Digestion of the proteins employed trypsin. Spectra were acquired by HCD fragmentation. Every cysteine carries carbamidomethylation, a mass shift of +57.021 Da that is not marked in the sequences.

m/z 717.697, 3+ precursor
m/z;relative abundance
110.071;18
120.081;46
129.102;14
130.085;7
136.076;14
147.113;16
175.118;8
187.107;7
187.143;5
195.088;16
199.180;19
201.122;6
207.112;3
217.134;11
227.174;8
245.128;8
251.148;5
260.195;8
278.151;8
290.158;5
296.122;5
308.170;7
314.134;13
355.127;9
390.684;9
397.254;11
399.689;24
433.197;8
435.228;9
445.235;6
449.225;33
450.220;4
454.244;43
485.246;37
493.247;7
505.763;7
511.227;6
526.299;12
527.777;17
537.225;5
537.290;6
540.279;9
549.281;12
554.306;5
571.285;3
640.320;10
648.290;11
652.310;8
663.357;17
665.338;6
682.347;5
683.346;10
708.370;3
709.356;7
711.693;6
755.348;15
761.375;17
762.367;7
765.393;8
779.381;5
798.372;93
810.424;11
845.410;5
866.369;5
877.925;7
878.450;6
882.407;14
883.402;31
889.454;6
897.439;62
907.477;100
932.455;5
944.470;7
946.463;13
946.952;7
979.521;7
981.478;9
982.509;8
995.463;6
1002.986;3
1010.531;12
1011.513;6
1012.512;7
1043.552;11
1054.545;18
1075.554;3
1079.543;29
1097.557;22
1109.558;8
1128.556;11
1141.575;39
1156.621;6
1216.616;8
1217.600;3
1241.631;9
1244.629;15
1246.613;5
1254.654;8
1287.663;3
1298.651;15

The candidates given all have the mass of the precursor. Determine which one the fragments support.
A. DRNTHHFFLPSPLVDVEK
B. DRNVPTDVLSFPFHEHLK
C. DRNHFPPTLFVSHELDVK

Best fit: B
Matching b and y ions: 2 for A, 25 for B and 3 for C.

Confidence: 0.90
What each peak is:
* 110.07 = imm(H)
* 120.08 = imm(F)
* 129.10 = y1-H2O+
* 130.09 = y1-NH3+
* 147.11 = y1+
* 201.12 = internal-LS
* 217.13 = internal-FP-CO
* 245.13 = internal-FP
* 251.15 = internal-HL
* 260.20 = y2+
* 296.12 = internal-PTD-H2O
* 314.13 = internal-PTD
* 390.68 = b7-H2O++
* 397.25 = y3+
* 399.69 = b7++
* 445.24 = y7-H2O++
* 449.23 = b8++
* 454.24 = y7++
* 485.25 = b4+
* 505.76 = b9++
* 511.23 = internal-PFHE
* 526.30 = y4+
* 527.78 = y8++
* 540.28 = b10-H2O++
* 549.28 = b10++
* 648.29 = internal-PFHEH
* 663.36 = y5+
* 665.34 = b6-H2O+
* 683.35 = b6+
* 711.69 = precursor-H2O+++
* 761.38 = internal-PFHEHL
* 798.37 = b7+
* 810.42 = y6+
* 877.93 = b15++
* 897.44 = b8+
* 907.48 = y7+
* 946.46 = b16++
* 1010.53 = b9+
* 1054.55 = y8+
* 1079.54 = b10-H2O+
* 1097.56 = b10+
* 1141.58 = y9+
* 1244.63 = b11+
* 1254.65 = y10+